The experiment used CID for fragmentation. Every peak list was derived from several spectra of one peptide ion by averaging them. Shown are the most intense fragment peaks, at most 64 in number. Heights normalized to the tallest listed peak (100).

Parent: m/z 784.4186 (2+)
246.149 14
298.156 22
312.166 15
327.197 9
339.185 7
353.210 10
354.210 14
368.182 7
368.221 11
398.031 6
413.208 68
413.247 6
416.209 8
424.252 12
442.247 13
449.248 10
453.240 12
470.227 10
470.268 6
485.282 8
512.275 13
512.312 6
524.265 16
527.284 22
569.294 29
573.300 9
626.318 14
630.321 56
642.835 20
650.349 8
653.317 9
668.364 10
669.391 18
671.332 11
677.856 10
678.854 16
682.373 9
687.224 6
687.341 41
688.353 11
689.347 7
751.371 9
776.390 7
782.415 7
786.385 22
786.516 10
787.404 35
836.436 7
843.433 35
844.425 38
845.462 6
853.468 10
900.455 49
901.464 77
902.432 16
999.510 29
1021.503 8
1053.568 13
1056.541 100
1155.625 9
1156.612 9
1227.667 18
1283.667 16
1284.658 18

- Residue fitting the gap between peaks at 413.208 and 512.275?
  A difference of 99.067 is observed; it matches valine (V), residue mass 99.068.

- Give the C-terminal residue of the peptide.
  That is arginine (R).

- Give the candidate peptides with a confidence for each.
  AAAAGAVGVGGVGGGGAAAAR (confidence 99%)

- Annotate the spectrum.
  1056.541 y14 | 413.208 b6 | 630.321 y8 | 900.455 y12 | 687.341 y9 | 844.425 y11 isotope | 843.433 y11 | 999.510 y13 | 569.294 b8 | 1284.658 y17 isotope | 1283.667 y17 | 246.149 y2 | 512.275 b7 | 688.353 y9 isotope | 677.856 y18++ | 668.364 b9 | 327.197 internal AVGV | 573.300 y7 | 1155.625 y15 | 1156.612 y15 isotope | 650.349 b9-H2O | 689.347 y9 2nd isotope | 782.415 b11

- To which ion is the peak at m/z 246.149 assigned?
  That peak, m/z 246.149, is y2: the last 2 residues (AR), charge 1+.

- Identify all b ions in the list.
  b6, b7, b8, b9 and b11.